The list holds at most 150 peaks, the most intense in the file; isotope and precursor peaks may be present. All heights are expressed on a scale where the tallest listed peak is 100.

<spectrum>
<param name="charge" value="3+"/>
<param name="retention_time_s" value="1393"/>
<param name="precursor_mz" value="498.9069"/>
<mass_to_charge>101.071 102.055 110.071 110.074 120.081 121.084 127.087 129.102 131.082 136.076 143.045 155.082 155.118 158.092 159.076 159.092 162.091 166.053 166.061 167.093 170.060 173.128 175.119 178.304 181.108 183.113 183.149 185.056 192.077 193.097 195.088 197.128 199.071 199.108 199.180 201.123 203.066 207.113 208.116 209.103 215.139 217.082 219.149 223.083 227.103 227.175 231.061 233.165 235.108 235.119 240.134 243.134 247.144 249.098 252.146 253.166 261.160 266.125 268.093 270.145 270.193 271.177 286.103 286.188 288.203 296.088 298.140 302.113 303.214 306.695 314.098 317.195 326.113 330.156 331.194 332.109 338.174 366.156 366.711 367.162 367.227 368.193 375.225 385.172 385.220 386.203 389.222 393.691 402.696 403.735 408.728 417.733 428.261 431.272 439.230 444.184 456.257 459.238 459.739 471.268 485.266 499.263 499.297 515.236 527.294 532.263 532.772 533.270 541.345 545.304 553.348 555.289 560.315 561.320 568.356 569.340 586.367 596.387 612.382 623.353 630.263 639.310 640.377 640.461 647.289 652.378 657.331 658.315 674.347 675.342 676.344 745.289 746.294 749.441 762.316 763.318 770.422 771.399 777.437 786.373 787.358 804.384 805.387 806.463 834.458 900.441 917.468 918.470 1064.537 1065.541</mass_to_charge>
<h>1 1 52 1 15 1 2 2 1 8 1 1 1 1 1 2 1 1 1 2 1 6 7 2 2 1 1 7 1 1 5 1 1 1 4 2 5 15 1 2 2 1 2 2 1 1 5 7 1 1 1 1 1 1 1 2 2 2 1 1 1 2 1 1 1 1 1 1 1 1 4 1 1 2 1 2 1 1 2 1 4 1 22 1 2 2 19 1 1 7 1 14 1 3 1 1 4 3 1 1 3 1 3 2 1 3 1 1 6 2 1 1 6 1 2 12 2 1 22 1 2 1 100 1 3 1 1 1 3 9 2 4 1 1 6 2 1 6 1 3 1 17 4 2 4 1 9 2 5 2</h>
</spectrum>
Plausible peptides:
- DDTVFLEDEQKR (99%)
PTMs: none; Molecular formula: C63H99N17O25; Cleavages seen: 10 of 11; Source protein: protein-glutamine gamma-glutamyltransferase (O3P69_015979, A0AAW0T978); Location: 197-208; Residues whose order the peaks leave open: none
Matched peaks: Imm-Q 101.071 | Imm-E 102.055 | Imm-F 120.081 | Imm-F M+1 121.084 | y1-17 158.092 | y1 175.119 | a2 203.066 | b2 231.061 | y2-17 286.188 | y2 303.214 | b3-18 314.098 | b3 332.109 | y5(2+) 338.174 | y6-18(2+) 393.691 | y6(2+) 402.696 | y3 431.272 | y7(2+) 459.238 | y7(2+) M+1 459.739 | y8(2+) 532.772 | y8(2+) M+1 533.270 | y4 560.315 | y4 M+1 561.320 | y5-18 657.331 | y5-17 658.315 | y5 675.342 | y5 M+1 676.344 | y6-18 786.373 | y6-17 787.358 | y6 804.384 | y6 M+1 805.387 | y7-17 900.441 | y7 917.468 | y7 M+1 918.470 | y8 1064.537 | y8 M+1 1065.541

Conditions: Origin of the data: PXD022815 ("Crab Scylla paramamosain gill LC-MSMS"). Sample origin: Scylla paramamosain. The digesting enzyme was trypsin. Instrument: Orbitrap Fusion Lumos (fragmentation by HCD).